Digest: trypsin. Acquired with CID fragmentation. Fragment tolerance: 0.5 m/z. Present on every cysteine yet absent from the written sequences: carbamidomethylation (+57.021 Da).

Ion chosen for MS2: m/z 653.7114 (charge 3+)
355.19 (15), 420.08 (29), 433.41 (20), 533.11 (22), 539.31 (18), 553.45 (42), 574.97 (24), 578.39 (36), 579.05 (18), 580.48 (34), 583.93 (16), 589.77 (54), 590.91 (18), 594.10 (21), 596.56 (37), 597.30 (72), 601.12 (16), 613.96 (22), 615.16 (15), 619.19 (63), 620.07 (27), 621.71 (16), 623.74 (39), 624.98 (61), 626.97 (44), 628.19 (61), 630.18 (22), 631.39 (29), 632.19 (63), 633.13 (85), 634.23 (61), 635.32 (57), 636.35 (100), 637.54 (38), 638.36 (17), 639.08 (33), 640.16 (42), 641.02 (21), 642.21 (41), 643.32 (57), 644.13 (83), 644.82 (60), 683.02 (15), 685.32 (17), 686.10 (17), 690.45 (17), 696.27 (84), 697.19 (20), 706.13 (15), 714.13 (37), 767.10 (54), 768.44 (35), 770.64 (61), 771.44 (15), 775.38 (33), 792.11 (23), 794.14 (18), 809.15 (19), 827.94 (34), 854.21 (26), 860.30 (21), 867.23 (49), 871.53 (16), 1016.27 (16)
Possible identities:
1. KLLPVLQEALSAYLDSAK (very high)
Calculated monoisotopic mass: 1958.1088 Da | Mass error: +1.8 ppm | Bond coverage: 8 of 17 | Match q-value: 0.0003
Fragment assignments:
355.19 15 b(3)
420.08 29 y(4)
433.41 20 unknown
533.11 22 y(5)
539.31 18 unknown
553.45 42 b(10)^2+
574.97 24 unknown
578.39 36 unknown
579.05 18 unknown
580.48 34 unknown
583.93 16 unknown
589.77 54 unknown
590.91 18 unknown
594.10 21 unknown
596.56 37 unknown
597.30 72 b(11)^2+
601.12 16 unknown
613.96 22 unknown
615.16 15 unknown
619.19 63 unknown
620.07 27 unknown
621.71 16 unknown
623.74 39 unknown
624.98 61 unknown
626.97 44 unknown
628.19 61 unknown
630.18 22 unknown
631.39 29 unknown
632.19 63 unknown
633.13 85 unknown
634.23 61 unknown
635.32 57 unknown
636.35 100 unknown
637.54 38 unknown
638.36 17 unknown
639.08 33 unknown
640.16 42 unknown
641.02 21 unknown
642.21 41 unknown
643.32 57 unknown
644.13 83 unknown
644.82 60 unknown
683.02 15 unknown
685.32 17 unknown
686.10 17 unknown
690.45 17 unknown
696.27 84 y(6)
697.19 20 y(6) isotope
706.13 15 unknown
714.13 37 b(13)^2+
767.10 54 unknown
768.44 35 unknown
770.64 61 b(14)^2+
771.44 15 unknown
775.38 33 unknown
792.11 23 unknown
794.14 18 unknown
809.15 19 unknown
827.94 34 b(15)^2+
854.21 26 unknown
860.30 21 unknown
867.23 49 unknown
871.53 16 b(16)^2+
1016.27 16 unknown